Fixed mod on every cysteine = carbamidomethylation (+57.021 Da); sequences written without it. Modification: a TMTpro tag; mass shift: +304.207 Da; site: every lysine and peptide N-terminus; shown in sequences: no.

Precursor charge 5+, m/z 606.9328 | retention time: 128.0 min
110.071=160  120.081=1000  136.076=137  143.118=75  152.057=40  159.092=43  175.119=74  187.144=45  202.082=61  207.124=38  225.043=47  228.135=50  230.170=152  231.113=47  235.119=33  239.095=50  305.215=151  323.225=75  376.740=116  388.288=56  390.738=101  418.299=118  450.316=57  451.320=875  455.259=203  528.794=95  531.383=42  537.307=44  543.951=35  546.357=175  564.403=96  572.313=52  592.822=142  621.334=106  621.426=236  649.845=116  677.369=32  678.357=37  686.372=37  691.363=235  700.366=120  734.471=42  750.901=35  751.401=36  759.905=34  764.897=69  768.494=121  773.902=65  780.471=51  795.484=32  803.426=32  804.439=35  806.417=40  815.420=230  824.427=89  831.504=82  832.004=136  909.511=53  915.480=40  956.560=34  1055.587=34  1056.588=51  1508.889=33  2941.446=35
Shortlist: {"LQPHEFQGGTFTISNLGMFGIK": "99%"}
Mods: only the fixed ones
Calculated monoisotopic mass: 3029.6294 Da
Share of listed intensity explained: 72%
Bond coverage: 16 of 21
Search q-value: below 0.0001
Organism: Homo sapiens
Observed mass: 3029.628 Da
Order taken from the database: P3-H4, I13-L16, G17-M18
Matched peaks: 110.071 [immonium H]; 120.081 [immonium F]; 202.082 [int. SN]; 207.124 [int. PH-CO]; 228.135 [int. NL]; 235.119 [int. PH]; 305.215 [cleaved tag]; 390.738 [b4²⁺]; 418.299 [b1]; 451.320 [y1]; 455.259 [b5²⁺]; 528.794 [b6²⁺]; 546.357 [b2]; 564.403 [y2]; 592.822 [b7²⁺]; 621.334 [b8²⁺]; 621.426 [y3]; 649.845 [b9²⁺]; 691.363 [b10-H2O²⁺]; 700.366 [b10²⁺]; 764.897 [b11-H2O²⁺]; 768.494 [y4]; 773.902 [b11²⁺]; 780.471 [b4]; 815.420 [b12-H2O²⁺]; 824.427 [b12²⁺]; 909.511 [b5]; 915.480 [b14-H2O²⁺]; 956.560 [y6]; 1056.588 [b6]

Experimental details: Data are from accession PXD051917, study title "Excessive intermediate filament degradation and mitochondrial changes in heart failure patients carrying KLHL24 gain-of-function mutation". Derived from Homo sapiens. The proteins had been digested by trypsin. Mass spectrometer: Orbitrap Exploris 480. Fragmentation method: HCD.